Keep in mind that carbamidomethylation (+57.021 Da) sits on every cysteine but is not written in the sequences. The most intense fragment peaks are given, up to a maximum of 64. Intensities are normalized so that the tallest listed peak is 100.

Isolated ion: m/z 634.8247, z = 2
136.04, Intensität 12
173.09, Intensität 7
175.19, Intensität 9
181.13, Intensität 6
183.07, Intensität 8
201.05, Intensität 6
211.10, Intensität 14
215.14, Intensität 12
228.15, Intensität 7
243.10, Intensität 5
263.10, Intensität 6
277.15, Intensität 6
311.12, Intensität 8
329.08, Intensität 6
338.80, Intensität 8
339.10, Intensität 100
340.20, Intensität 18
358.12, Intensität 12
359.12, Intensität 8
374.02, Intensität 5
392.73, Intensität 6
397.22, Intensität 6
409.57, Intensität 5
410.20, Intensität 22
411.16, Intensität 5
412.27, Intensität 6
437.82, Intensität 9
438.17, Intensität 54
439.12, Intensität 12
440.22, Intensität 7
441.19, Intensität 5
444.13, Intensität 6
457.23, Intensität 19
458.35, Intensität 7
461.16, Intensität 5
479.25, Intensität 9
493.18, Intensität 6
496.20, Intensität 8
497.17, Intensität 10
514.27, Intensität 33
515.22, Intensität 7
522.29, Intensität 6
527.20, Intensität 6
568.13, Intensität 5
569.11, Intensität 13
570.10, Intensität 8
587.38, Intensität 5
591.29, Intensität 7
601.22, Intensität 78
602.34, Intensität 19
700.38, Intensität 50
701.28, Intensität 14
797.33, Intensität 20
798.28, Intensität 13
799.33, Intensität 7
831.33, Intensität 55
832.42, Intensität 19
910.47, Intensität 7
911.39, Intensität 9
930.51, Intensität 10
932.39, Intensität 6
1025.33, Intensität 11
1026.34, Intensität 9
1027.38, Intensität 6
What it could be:
  [-17.0265]-QVQVMVSGPGAGR (0.99)
Formula: C53H89N17O17S
Calculated monoisotopic mass: 1267.6343 Da
Error: +0.4 ppm
Cleavages seen: 8 of 12
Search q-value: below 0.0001
Precursor neutral mass: 1267.635 Da
Assigned peaks: y1+ 175.19, a2+ 183.07, b2+ 211.10, y2-NH3+ 215.14, a3+ 311.12, b3+ 339.10, a4+ 410.20, b4+ 438.17, b4+ 13C 439.12, y5+ 457.23, y5+ 13C 458.35, y6-H2O+ 496.20, y6-NH3+ 497.17, y6+ 514.27, y6+ 13C 515.22, b5+ 569.11, y7+ 601.22, y7+ 13C 602.34, y8+ 700.38, y8+ 13C 701.28, y9+ 831.33, y9+ 13C 832.42, y10+ 930.51

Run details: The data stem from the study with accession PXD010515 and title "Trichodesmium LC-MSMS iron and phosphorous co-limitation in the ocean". Species: Trichodesmium erythraeum IMS101. Sample details: strain: IMS101. The proteins had been digested by trypsin. The data come from Orbitrap Fusion. Fragment masses are of low resolution, good to about 0.5 m/z.